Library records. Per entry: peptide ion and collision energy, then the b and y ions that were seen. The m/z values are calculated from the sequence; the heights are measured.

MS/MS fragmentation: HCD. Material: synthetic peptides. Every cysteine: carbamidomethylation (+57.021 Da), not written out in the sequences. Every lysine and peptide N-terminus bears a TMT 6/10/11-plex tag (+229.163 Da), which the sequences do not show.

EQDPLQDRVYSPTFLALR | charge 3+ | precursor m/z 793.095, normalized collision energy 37
175.119	30	y1
288.203	3	y2
359.213	11	b1
409.250	1	y7²⁺
472.324	2	y4
487.271	9	b2
602.298	100	b3
606.315	5	b8²⁺
619.393	3	y5
655.849	1	b9²⁺
661.883	26	y11²⁺
699.351	4	b4
719.396	2	y12²⁺
720.440	2	y6
737.380	2	b10²⁺
780.896	5	b11²⁺
783.425	4	y13²⁺
812.435	9	b5
817.493	11	y7
888.494	99	y15²⁺
904.525	10	y8
940.494	4	b6
946.007	1	y16²⁺
953.481	11	b14²⁺
1010.023	9	b15²⁺
1045.541	6	b16²⁺
1055.521	6	b7
1067.588	12	y9
1102.083	3	b17²⁺
1166.657	8	y10

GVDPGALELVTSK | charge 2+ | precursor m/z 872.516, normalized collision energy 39
287.192	11	b1
376.276	10	y1
386.260	12	b2
463.308	11	y2
501.287	100	b3
564.355	18	y3
655.361	4	b5
663.424	9	y4
726.398	9	b6
776.508	8	y5
839.482	5	b7
905.551	4	y6
968.525	10	b8
1018.635	3	y7
1081.609	6	b9
1089.672	2	y8
1146.693	1	y9
1180.677	3	b10
1243.746	23	y10
1358.773	2	y11

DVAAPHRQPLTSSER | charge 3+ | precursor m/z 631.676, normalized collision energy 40
175.119	100	y1
345.197	39	b1
410.729	8	b6²⁺
444.266	21	b2
478.226	12	y4
488.780	31	b7²⁺
515.303	50	b3
537.289	8	y9²⁺
552.809	8	b8²⁺
579.273	8	y5
586.340	96	b4
605.818	5	y10²⁺
654.344	12	y11²⁺
657.878	12	b10²⁺
683.393	6	b5
689.863	6	y12²⁺
692.357	8	y6
725.381	9	y13²⁺
774.916	38	y14²⁺
789.410	61	y7
820.451	8	b6
859.955	12	b14²⁺
917.469	32	y8

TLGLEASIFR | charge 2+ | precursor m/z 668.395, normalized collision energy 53
175.119	99	y1
322.187	17	y2
331.218	65	b1
435.271	7	y3
444.302	29	b2
501.323	100	b3
522.303	6	y4
593.341	15	y5
614.407	53	b4
722.383	3	y6
743.450	54	b5
814.487	14	b6
892.489	3	y8
901.519	3	b7

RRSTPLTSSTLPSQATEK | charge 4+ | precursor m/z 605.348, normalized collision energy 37
244.156	3	b4³⁺
303.687	5	y3²⁺
376.276	45	y1
439.588	2	b10³⁺
470.798	1	b6²⁺
477.282	2	b11³⁺
495.277	6	y7²⁺
505.318	44	y2
509.633	1	b12³⁺
521.322	1	b7²⁺
538.644	2	b13³⁺
564.838	2	b8²⁺
581.330	1	b14³⁺
605.009	3	b15³⁺
606.366	63	y3
608.354	9	b9²⁺
658.878	59	b10²⁺
677.403	43	y4
715.420	100	b11²⁺
763.946	3	b12²⁺
805.462	6	y5
807.462	16	b13²⁺
871.492	15	b14²⁺
892.494	9	y6
907.010	3	b15²⁺
989.547	4	y7

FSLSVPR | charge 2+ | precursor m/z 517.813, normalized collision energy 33
175.119	76	y1
272.172	61	y2
371.240	9	y3
377.239	41	b1
458.272	15	y4
464.271	22	b2
571.356	13	y5
577.355	28	b3
658.388	50	y6
664.387	100	b4
763.455	85	b5
860.508	9	b6

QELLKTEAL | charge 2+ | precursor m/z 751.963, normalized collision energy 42
132.102	3	y1
203.139	2	y2
358.229	64	b1
487.271	100	b2
535.852	26	b5²⁺
573.353	3	y8²⁺
586.376	12	b6²⁺
600.355	75	b3
650.897	31	b7²⁺
686.416	8	b8²⁺
713.440	46	b4
790.487	25	y5
903.571	13	y6
1016.655	10	y7
1145.698	11	y8

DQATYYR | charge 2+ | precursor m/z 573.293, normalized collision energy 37
175.119	100	y1
338.182	9	y2
345.197	65	b1
473.256	23	b2
501.246	10	y3
544.293	40	b3
602.293	12	y4
645.341	87	b4
673.330	16	y5
801.389	92	y6
808.404	67	b5
971.467	26	b6

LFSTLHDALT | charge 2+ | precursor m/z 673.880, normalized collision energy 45
120.066	1	y1
233.150	1	y2
343.254	34	b1
464.776	9	b6²⁺
490.323	26	b2
522.290	29	b7²⁺
577.355	41	b3
678.402	100	b4
770.404	3	y7
791.486	58	b5

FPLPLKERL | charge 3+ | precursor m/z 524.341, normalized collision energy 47
132.102	2	y1
288.203	13	y2
377.239	100	b1
417.246	3	y3
474.291	12	b2
492.824	16	y6²⁺
549.366	4	y7²⁺
577.889	2	b6²⁺
587.375	31	b3
597.892	11	y8²⁺
774.503	3	y4
797.512	2	b5
887.588	2	y5
984.640	17	y6
1097.724	2	y7
1194.777	4	y8